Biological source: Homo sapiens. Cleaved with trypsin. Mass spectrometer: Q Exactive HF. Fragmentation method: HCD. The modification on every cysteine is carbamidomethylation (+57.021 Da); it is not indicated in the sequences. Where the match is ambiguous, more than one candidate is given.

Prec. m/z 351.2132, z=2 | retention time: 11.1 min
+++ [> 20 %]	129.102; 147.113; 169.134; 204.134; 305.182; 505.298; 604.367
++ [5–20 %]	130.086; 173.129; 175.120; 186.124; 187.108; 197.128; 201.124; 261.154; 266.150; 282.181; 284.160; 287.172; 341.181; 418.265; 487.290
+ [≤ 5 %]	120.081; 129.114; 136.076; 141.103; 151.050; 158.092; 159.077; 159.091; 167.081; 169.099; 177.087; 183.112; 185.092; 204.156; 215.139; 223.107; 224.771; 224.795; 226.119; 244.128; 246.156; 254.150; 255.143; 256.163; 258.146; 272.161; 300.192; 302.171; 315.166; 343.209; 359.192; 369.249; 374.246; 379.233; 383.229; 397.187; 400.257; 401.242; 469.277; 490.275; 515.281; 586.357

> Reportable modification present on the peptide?
No reportable modification.

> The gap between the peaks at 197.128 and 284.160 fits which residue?
The residue mass of serine (S) is 87.032, which matches the gap of 87.032.

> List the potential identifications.
#1 PVSLTGK - 99%

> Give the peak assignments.
129.102  y1-H2O
130.086  y1-NH3
147.113  y1
159.077  int(TG)
169.134  a2
186.124  y2-H2O
187.108  y2-NH3
197.128  b2
201.124  y4-NH3^2
204.134  y2
215.139  int(LT)
254.150  int(LTG-H2O)
256.163  a3
266.150  b3-H2O
272.161  int(LTG)
282.181  int(VSL-H2O)
284.160  b3
287.172  y3-H2O
300.192  int(VSL)
302.171  int(SLT)
305.182  y3
359.192  int(SLTG)
379.233  b4-H2O
400.257  y4-H2O
401.242  y4-NH3
418.265  y4
487.290  y5-H2O
505.298  y5
586.357  y6-H2O
604.367  y6